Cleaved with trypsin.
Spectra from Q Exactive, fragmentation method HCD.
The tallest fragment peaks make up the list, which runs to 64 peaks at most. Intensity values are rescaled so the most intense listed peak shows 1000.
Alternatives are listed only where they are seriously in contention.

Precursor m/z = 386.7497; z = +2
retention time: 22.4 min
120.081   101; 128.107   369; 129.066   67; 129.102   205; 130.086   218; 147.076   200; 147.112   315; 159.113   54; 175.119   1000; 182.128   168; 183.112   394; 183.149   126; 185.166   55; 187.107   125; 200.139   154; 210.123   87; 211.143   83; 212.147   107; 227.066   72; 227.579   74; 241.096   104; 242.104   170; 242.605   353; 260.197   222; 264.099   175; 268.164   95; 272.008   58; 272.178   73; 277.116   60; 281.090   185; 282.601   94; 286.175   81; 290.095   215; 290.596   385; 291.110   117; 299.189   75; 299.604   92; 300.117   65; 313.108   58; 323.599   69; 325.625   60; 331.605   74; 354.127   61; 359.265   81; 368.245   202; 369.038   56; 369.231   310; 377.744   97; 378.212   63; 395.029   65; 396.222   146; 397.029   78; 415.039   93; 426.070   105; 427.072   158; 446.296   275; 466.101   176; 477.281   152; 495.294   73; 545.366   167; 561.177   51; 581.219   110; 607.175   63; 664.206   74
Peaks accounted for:
| m/z | ion |
|---|---|
| 147.112 | y(1) +K |
| 260.197 | y(2) +L |
| 359.265 | y(3) +V |
| 446.296 | y(4) +S |
| 545.366 | y(5) +V |
| 129.102 | y(1)-18 |
| 130.086 | y(1)-17 |
| 210.123 | b(2)-18 |
| 396.222 | b(4)-18 |
| 495.294 | b(5)-18 |
| 200.139 | a(2) |
| 377.744 | p-18^2 |
Best candidate: QVVSVLK
Estimated probability: 98%
Modified residues: none | Molecular formula: C35H65N9O10 | Theoretical neutral mass: 771.4854 Da | Matched intensity: 21% | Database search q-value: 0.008 | Precursor neutral mass: 771.485 Da | Order taken from the database: Q1-V2